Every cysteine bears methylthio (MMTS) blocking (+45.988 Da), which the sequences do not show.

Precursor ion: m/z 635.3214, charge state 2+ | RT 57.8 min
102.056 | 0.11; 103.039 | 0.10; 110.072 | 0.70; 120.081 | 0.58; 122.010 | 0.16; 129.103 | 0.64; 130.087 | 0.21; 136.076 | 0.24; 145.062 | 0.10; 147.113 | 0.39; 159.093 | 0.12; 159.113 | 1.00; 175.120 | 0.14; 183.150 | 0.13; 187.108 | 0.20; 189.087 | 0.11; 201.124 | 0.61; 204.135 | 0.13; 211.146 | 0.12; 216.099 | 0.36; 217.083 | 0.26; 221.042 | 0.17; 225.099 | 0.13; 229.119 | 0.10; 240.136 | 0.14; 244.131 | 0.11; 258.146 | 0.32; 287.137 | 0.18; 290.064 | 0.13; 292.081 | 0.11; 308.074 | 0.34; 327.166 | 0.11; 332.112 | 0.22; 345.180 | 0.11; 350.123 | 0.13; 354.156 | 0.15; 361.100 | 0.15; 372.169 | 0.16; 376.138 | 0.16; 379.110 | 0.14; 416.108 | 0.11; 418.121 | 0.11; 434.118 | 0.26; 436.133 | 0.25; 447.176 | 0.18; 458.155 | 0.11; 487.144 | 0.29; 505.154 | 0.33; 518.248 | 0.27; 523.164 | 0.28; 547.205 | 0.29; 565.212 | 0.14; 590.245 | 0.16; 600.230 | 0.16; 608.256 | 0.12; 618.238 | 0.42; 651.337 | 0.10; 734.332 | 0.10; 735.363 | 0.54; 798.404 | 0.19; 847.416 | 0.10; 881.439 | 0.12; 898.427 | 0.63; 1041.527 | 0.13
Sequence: DLDKFDIFEK
Probability correct: 99%
Molecular formula: C59H88N12O19
Precursor error: -0.5 ppm
Share of listed intensity explained: 24%
Bond coverage: 6 of 9
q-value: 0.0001
Protein match: Uncharacterized protein ANR2 (ANR2, P36090)
Protein's organism: Saccharomyces cerevisiae
Measured neutral mass: 1268.628 Da
Residues whose order the peaks leave open: D1-L2, D3-K4, F8-E9
Peaks accounted for: 102.056 is imm. E | 120.081 is imm. F | 129.103 is y1-H2O | 130.087 is y1-NH3 | 147.113 is y1 | 201.124 is a2 | 229.119 is b2 | 258.146 is y2-H2O | 651.337 is y5 | 734.332 is b6 | 798.404 is y6 | 847.416 is b7 | 1041.527 is y8

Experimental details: The sample is from Saccharomyces cerevisiae. The sample: material: mitochondria; method: Orbitrap Exploris 480, DDA positive mode. Digestion was done with trypsin.